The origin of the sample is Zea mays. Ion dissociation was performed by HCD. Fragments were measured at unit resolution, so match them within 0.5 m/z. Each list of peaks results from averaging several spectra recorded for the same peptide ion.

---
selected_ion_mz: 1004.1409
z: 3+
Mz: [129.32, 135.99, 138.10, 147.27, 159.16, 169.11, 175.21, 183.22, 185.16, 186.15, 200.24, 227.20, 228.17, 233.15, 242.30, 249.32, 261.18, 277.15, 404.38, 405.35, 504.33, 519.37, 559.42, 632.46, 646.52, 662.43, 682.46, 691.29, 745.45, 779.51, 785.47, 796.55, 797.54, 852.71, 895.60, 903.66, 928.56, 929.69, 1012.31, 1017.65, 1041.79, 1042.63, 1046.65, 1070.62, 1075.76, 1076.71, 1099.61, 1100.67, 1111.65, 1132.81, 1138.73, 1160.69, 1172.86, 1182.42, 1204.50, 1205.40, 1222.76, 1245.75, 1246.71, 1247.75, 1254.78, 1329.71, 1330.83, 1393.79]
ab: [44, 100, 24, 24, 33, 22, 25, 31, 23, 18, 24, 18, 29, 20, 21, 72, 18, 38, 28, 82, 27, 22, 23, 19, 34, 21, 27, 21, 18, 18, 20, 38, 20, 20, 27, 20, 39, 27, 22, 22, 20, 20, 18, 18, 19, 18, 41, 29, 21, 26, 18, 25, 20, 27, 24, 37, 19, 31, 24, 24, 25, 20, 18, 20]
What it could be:
* YIQVVSVDNHEFWFM(+15.99)GFVNYDSAVK (98%)
Modified residues: oxidation on M15
Elemental formula: C141H196N32O40S
Cleavages seen: 15 of 24
Residues whose order the peaks leave open: Y1-I2, S6-V7, D8-H10, E11-W13, F14-M15, S22-V24
Peak labels: [(147.27, "y1 +K"), (404.38, "y4 +SAV"), (519.37, "y5 +D"), (682.46, "y6 +Y"), (796.55, "y7 +N"), (895.60, "y8 +V"), (1042.63, "y9 +F"), (1099.61, "y10 +G"), (1393.79, "y12 +FM(+15.99)"), (928.56, "y15²⁺ +EFW"), (1111.65, "y18²⁺ +DNH"), (1204.50, "y20²⁺ +SV"), (277.15, "b2 +YI"), (405.35, "b3 +Q"), (504.33, "b4 +V"), (779.51, "y7-NH3"), (1138.73, "b10-NH3"), (249.32, "a2"), (135.99, "immonium Y"), (159.16, "immonium W"), (797.54, "y7 13C"), (1100.67, "y10 13C")]